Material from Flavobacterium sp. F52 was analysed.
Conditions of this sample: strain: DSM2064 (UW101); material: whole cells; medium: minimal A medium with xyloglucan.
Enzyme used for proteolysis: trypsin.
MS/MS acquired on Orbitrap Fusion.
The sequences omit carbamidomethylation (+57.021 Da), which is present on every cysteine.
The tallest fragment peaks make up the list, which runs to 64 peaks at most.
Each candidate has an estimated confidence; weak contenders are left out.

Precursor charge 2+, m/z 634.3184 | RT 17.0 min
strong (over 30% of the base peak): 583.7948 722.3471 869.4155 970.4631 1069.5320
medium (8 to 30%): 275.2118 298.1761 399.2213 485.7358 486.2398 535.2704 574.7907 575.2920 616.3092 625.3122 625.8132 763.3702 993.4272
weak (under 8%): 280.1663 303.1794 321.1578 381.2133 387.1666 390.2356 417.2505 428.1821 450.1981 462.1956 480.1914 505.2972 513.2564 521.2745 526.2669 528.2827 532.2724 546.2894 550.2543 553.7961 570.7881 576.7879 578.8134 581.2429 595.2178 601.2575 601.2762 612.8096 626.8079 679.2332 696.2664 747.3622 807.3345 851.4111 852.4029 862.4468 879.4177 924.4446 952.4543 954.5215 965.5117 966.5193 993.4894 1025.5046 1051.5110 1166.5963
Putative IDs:
1. TPVTFSNMDKK | 99%
Modifications: none
Monoisotopic mass: 1266.6278 Da
Mass error: -4.4 ppm
Intensity explained: 76%
Bond coverage: 8 of 10
Measured neutral mass: 1266.622 Da
Order not fixed by the main ion series: S6-N7
Fragment assignments:
m/z 970.4631: y8
m/z 583.7948: y10++
m/z 869.4155: y7
m/z 722.3471: y6
m/z 1069.5320: y9
m/z 625.8132: parent-NH3++
m/z 625.3122: parent-H2O++
m/z 399.2213: b4
m/z 575.2920: y10-H2O++ M+1
m/z 298.1761: b3
m/z 574.7907: y10-H2O++
m/z 535.2704: y9++
m/z 485.7358: y8++
m/z 993.4272: b9
m/z 521.2745: y4
m/z 528.2827: b5-H2O
m/z 952.4543: y8-H2O
m/z 851.4111: y7-H2O
m/z 450.1981: internal TFSN
m/z 381.2133: b4-H2O
m/z 390.2356: y3
m/z 747.3622: b7
m/z 1166.5963: y10
m/z 280.1663: b3-H2O
m/z 546.2894: b5
m/z 1051.5110: y9-H2O
m/z 526.2669: y9-H2O++
m/z 480.1914: internal FSNM
m/z 532.2724: internal PVTFS